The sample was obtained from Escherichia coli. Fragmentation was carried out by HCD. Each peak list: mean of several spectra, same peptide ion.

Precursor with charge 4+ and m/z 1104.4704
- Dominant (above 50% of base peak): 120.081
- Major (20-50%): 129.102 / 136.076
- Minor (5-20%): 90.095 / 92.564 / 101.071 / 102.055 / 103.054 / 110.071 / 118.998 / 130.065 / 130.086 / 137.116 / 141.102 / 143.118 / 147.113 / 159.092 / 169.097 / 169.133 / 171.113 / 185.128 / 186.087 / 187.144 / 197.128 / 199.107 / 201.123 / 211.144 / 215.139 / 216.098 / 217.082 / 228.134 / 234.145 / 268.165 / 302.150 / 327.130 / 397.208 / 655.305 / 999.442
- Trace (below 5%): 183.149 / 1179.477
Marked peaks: 101.071 immonium Q, 102.055 immonium E, 110.071 immonium H, 120.081 immonium F, 129.102 y1-H2O, 130.086 y1-NH3, 136.076 immonium Y, 147.113 y1, 159.092 immonium W, 186.087 internal QG, 187.144 internal TL-CO, 197.128 internal TL-H2O, 199.107 y3++, 201.123 internal TV, 215.139 internal TL, 217.082 internal SE, 234.145 y2, 327.130 internal PDN, 397.208 y3, 655.305 y6, 999.442 y9, 1179.477 b22++
Rank 1: AKDGEHQTVMMGWTGDN(deam)GDPDNFFATLFSCAASEQGSNYSK
Estimated confidence: 0.50
Close rivals: AKDGEHQTVMMGWTGDNGDPDN(deam)FFATLFSCAASEQGSNYSK 0.10